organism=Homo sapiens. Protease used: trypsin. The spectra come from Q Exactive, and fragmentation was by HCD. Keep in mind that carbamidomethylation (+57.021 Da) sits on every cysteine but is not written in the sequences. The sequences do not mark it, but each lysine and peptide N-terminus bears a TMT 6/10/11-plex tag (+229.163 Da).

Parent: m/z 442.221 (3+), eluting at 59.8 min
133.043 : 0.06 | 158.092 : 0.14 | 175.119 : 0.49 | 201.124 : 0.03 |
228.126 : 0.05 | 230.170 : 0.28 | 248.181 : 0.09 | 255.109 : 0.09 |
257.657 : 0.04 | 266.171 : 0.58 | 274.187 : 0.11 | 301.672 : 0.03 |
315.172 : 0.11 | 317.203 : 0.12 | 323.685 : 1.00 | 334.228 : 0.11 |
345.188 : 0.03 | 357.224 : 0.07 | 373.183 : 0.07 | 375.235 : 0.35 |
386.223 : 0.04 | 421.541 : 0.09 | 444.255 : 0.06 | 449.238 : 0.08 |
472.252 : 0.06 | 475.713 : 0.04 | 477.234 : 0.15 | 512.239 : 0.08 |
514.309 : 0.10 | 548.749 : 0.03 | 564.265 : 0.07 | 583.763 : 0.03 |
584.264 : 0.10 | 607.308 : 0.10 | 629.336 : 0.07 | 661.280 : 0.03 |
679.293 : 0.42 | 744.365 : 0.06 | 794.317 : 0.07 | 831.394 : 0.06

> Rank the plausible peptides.
SCSDDRTVR - 99%

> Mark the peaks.
323.685 y5 2+, 266.171 y4 2+, 175.119 y1, 679.293 b4, 375.235 y3, 230.170 whole tag, 477.234 b2, 158.092 y1-NH3, 317.203 b1, 274.187 y2, 315.172 y5-NH3 2+, 514.309 y4-NH3, 449.238 a2, 357.224 y3-H2O, 629.336 y5-NH3, 564.265 b3, 373.183 internal DRT, 794.317 b5, 744.365 y6-NH3, 133.043 immonium C(cam), 831.394 y7-NH3, 472.252 internal DRTV, 257.657 y4-NH3 2+, 475.713 b6 2+, 661.280 b4-H2O, 201.124 internal TV

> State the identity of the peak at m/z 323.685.
What appears at m/z 323.685 is y5 2+, namely the last 5 residues (DRTVR), charge 2+.